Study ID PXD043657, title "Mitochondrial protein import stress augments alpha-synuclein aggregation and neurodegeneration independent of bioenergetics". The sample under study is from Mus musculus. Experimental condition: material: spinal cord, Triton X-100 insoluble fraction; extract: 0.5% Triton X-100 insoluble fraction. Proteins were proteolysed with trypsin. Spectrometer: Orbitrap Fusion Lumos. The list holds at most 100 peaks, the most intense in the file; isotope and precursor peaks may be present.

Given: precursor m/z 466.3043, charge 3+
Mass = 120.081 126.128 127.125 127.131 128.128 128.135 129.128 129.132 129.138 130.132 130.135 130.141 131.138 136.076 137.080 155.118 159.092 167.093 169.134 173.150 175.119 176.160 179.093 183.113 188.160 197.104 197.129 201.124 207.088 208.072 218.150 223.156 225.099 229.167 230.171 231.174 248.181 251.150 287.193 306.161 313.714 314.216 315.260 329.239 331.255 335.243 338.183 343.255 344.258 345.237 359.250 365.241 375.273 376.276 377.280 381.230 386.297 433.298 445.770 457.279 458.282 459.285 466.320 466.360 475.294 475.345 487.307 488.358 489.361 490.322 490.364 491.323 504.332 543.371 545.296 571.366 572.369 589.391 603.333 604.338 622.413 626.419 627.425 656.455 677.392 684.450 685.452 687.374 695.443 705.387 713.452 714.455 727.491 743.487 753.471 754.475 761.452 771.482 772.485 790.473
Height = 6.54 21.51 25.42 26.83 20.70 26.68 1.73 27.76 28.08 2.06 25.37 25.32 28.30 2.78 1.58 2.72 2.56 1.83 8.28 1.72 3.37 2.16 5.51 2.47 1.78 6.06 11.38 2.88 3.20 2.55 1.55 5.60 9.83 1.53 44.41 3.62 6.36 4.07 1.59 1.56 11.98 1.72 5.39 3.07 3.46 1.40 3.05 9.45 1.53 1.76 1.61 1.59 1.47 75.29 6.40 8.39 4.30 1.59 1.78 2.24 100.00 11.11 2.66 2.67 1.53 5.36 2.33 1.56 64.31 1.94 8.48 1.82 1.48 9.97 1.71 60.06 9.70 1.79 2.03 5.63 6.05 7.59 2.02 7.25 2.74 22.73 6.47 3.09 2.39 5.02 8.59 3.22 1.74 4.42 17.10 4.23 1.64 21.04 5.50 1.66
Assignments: [(376.276, "y1 +K[TMT6plex]"), (489.361, "y2 +L"), (626.419, "y3 +H"), (313.714, "y3^2+"), (713.452, "y4 +S"), (343.255, "b1 +[TMT6plex]-L"), (458.282, "b2 +D"), (571.366, "b3 +L"), (684.450, "b4 +I"), (771.482, "b5 +S"), (359.250, "y1-17"), (695.443, "y4-18"), (753.471, "b5-18"), (445.770, "b6-18^2+"), (315.260, "a1"), (543.371, "a3"), (656.455, "a4"), (743.487, "a5"), (183.113, "int(IS-18)"), (197.104, "int(SH-28)"), (201.124, "int(IS)"), (207.088, "int(SH-18)"), (223.156, "int(HL-28)"), (225.099, "int(SH)"), (251.150, "int(HL)"), (338.183, "int(ISH)"), (230.171, "whole tag"), (126.128, "reporter ion"), (127.125, "reporter ion"), (127.131, "reporter ion"), (128.128, "reporter ion"), (128.135, "reporter ion"), (129.128, "reporter ion"), (129.132, "reporter ion"), (129.138, "reporter ion"), (130.132, "reporter ion"), (130.135, "reporter ion"), (130.141, "reporter ion"), (131.138, "reporter ion"), (231.174, "whole tag 13C"), (314.216, "y3^2+ 13C"), (344.258, "b1 13C"), (377.280, "y1 13C"), (459.285, "b2 13C"), (490.364, "y2 13C"), (572.369, "b3 13C"), (627.425, "y3 13C"), (685.452, "b4 13C"), (714.455, "y4 13C"), (754.475, "b5-18 13C"), (772.485, "b5 13C")]
Proposed sequence: [TMT6plex]-LDLISHLK[TMT6plex] (99%)
Mods: a TMT 6/10/11-plex tag on the N-terminus and a TMT 6/10/11-plex tag on K8 | Cleavages seen: 7 of 7 | Source protein: Zinc finger with KRAB and SCAN domains 16 (Zkscan16, A2ALW2) | Protein positions: 216-223 | Order taken from the database: none